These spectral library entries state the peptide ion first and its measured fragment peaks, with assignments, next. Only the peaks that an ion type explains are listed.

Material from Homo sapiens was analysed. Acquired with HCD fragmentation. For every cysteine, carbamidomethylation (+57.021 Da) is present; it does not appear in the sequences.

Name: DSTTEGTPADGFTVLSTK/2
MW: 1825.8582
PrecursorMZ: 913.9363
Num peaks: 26
129.102 23 y1-18
147.113 12 y1
185.092 22 TT-18 internal
201.123 13 TV internal
203.066 14 b2
203.102 12 TT internal
213.087 10 TE-18 internal
231.097 18 TE internal
244.092 19 ADG internal
248.161 11 y2
284.124 13 PAD internal
286.103 30 b3-18
288.117 11 TEG internal
335.192 27 y3
341.145 11 PADG internal
387.151 29 b4-18
448.275 24 y4
547.345 14 y5
568.303 9 y11^2
589.258 9 PADGFT internal
648.391 13 y6
852.483 26 y8
967.505 14 y9
1038.545 9 y10
1135.597 100 y11
1293.668 27 y13
Conf.: 99%

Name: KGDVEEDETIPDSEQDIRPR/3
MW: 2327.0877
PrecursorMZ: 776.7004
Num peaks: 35
175.118 15 y1
213.086 10 PD internal
255.144 13 y2-17
271.181 87 y4^2
272.170 26 y2
283.138 10 b3-18
284.122 12 b3-17
301.149 26 b3
372.220 19 a4
392.722 13 y6^2
400.216 15 b4
500.761 100 y8^2
529.257 10 b5
541.357 44 y4
606.800 82 y10^2
663.339 10 y11^2
672.244 21 PDSEQD internal
713.866 21 y12^2
771.023 35 prec-17^3
773.334 17 b7
778.387 50 y13^2
835.902 28 y14^2
900.424 42 y15^2
902.372 20 b8
956.431 10 y16-17^2
964.943 49 y16^2
985.403 16 b9-18
1000.513 19 y8
1003.420 26 b9
1014.481 30 y17^2
1071.996 17 y18^2
1098.495 13 b10-18
1100.497 72 y19^2
1116.502 19 b10
1212.592 42 y10
Conf.: 99%

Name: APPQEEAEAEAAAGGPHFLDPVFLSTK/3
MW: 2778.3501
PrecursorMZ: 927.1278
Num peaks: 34
141.100 56 a2
169.095 40 b2
248.162 7 y2
335.195 16 y3
355.164 8 PQE internal
394.211 9 b4
448.279 8 y4
452.217 7 PPQE internal
484.208 7 PQEE internal
523.255 11 b5
595.351 9 y5
652.292 10 b6
723.333 8 b7
757.914 7 y14^2
791.472 51 y7
852.380 6 b8
864.467 8 y17^2
871.099 36 y25^3
903.452 100 y26^3
906.504 6 y8
928.987 6 y18^2
964.506 11 y19^2
994.960 8 b20^2
1019.587 8 y9
1029.030 12 y20^2
1064.548 18 y21^2
1129.067 14 y22^2
1166.664 8 y10
1193.594 17 y23^2
1257.630 6 y24^2
1297.640 8 y25-17^2
1306.156 83 y25^2
1400.765 6 y12
1514.818 9 y14
Conf.: 99%

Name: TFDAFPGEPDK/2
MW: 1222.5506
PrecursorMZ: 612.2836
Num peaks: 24
120.081 12 imm. F
129.102 6 y1-18
147.113 8 y1
155.082 4 PG internal
213.087 6 PD internal
221.128 100 a2
249.123 18 b2
262.140 7 y2
263.102 10 FD internal
284.124 20 PGE internal
302.152 5 FPG internal
334.139 10 FDA internal
341.182 7 y3-18
359.192 62 y3
364.150 31 b3
435.185 5 b4
470.225 7 y4-18
496.203 8 PGEPD internal
545.257 7 y5
624.298 5 y6-18
642.309 74 y6
789.378 13 y7
860.414 6 y8
975.442 14 y9
Conf.: 99%

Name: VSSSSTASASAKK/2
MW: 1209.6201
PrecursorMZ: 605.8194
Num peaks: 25
129.103 48 y1-18
147.076 14 SS-28 internal
147.113 15 y1
157.061 11 SS-18 internal
159.114 80 a2
169.097 28 b2-18
175.072 25 SS internal
187.108 78 b2
256.129 40 b3-18
343.161 12 b4-18
346.245 11 y3
433.278 25 y4
469.252 28 y10^2
503.764 27 y11-18^2
504.319 12 y5
512.771 66 y11^2
556.284 94 y12^2
591.346 57 y6
596.808 10 prec-18^2
662.384 71 y7
763.431 65 y8
850.463 68 y9
937.493 64 y10
1024.530 100 y11
1111.569 45 y12
Conf.: 99%